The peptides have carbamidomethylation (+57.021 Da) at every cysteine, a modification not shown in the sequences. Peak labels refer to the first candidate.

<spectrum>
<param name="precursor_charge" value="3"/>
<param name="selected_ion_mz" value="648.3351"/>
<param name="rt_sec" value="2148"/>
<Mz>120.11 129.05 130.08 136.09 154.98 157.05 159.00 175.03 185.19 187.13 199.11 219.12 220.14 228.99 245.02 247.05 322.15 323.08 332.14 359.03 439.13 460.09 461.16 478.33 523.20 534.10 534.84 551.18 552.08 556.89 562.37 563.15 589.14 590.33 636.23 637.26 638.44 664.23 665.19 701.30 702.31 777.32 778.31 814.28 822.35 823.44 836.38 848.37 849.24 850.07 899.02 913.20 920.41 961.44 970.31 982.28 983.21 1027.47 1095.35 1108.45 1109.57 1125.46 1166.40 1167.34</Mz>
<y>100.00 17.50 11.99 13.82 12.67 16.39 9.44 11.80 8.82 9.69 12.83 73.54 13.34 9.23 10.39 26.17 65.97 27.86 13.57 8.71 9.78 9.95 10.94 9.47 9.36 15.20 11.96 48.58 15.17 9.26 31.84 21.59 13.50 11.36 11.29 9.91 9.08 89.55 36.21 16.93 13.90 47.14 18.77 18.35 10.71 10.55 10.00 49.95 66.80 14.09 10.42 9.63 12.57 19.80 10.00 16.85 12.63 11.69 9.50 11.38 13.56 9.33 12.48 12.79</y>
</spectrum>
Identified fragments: y1 = 175.03, y2 = 322.15, y4 = 551.18, y5 = 664.23, y6 = 777.32, y7 = 848.37, y8 = 961.44, y9 = 1108.45, y14++ = 849.24, b2 = 247.05, b8 = 982.28, b9 = 1095.35, b10 = 1166.40, y1-H2O = 157.05, y4-NH3 = 534.10, a2 or y3++ = 219.12, imm F = 120.11, y4 M+1 = 552.08, y5 M+1 = 665.19, y6 M+1 = 778.31, b8 M+1 = 983.21
Proposed sequence: FVDESKEFLAILNDFR (99%)
Formula: C90H135N21O27
Matched intensity: 58%
Backbone bonds with an ion: 9 of 15
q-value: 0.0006
Source protein: Short stop, isoform H (shot, A1Z9J3)
Residues: 5123-5138
Taxon: Drosophila melanogaster
Measured neutral mass: 1941.983 Da

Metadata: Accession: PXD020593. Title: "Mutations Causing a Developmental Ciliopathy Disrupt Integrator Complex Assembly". Species in the dataset: Drosophila melanogaster and Homo sapiens. enzyme=trypsin. MS instrument: Orbitrap Fusion. Fragment tolerance: 0.5 m/z.